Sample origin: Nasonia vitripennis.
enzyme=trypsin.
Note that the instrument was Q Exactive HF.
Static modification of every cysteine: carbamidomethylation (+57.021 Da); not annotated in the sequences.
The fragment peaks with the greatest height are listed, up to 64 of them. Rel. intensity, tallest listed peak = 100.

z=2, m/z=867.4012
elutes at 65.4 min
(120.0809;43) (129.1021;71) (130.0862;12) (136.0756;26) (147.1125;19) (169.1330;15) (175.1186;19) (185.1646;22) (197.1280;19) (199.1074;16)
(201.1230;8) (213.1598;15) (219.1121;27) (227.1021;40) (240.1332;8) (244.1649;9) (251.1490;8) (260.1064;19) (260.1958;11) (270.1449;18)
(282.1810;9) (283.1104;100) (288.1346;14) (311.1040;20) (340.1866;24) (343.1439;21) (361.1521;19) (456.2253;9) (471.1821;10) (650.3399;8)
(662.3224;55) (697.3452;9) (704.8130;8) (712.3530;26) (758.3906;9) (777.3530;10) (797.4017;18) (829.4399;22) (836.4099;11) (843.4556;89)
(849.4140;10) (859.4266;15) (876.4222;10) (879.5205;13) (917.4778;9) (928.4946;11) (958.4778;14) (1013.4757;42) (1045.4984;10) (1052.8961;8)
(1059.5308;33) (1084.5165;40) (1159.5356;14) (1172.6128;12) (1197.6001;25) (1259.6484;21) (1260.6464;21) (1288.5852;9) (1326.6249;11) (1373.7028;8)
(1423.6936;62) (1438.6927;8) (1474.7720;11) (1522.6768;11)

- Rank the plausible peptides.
  M[Oxidation]YPELASEFTESSVK
P(correct): 99%
Other possibilities: -

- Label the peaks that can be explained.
  y_1 +K 147.1125 | y_6 650.3399 | y_7 +F 797.4017 | y_9 +SE 1013.4757 | y_10 +A 1084.5165 | y_11 +L 1197.6001 | y_12 +E 1326.6249 | y_13 +P 1423.6936 | y_13^2 712.3530 | b_2 +M[Oxidation]Y 311.1040 | y_1-H2O 129.1021 | y_1-NH3 130.0862 | a_2 283.1104 | PEL internal 340.1866 | immonium F 120.0809 | immonium Y 136.0756
Further peaks fit a co-eluting peptide: VCTLSITDPGNSDIIK, charge 2, m/z 866.94; its peaks: b_2 260.1064 | y_2 260.1958 | b_3 361.1521 | y_8 843.4556 | y_9 958.4778 | y_10 1059.5308 | y_11 1172.6128 | y_12 1259.6484